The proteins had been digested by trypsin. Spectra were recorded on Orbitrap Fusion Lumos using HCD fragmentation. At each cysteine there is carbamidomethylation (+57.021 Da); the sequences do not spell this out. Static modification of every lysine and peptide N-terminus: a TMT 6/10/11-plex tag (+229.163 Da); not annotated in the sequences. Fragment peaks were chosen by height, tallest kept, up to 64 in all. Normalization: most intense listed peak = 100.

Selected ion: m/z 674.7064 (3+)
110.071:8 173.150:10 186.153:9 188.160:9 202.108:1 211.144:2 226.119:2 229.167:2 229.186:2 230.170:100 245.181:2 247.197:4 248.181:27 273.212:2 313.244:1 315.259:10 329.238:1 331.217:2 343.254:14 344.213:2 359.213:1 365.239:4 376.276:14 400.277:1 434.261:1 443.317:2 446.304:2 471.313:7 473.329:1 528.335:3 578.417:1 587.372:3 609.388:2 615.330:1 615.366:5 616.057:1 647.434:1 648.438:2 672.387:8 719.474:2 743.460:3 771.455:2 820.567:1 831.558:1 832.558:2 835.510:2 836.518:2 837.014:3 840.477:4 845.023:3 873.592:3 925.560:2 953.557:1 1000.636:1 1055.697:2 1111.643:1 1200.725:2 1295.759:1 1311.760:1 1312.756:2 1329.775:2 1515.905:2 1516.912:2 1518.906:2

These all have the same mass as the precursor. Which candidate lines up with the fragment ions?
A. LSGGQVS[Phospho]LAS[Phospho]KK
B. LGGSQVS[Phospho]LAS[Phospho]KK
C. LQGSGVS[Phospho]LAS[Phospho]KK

Answer C: LQGSGVS[Phospho]LAS[Phospho]KK. Series b and y, matched ions: 4 for A, 5 for B and 7 for C.

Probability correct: 99%
Assigned peaks:
230.170: intact tag
315.259: a1
343.254: b1
376.276: y1
443.317: a2
471.313: b2
528.335: b3
587.372: a4
615.366: b4
672.387: b5
743.460: a6
771.455: b6
840.477: b7-98
873.592: y4-98
953.557: b8-98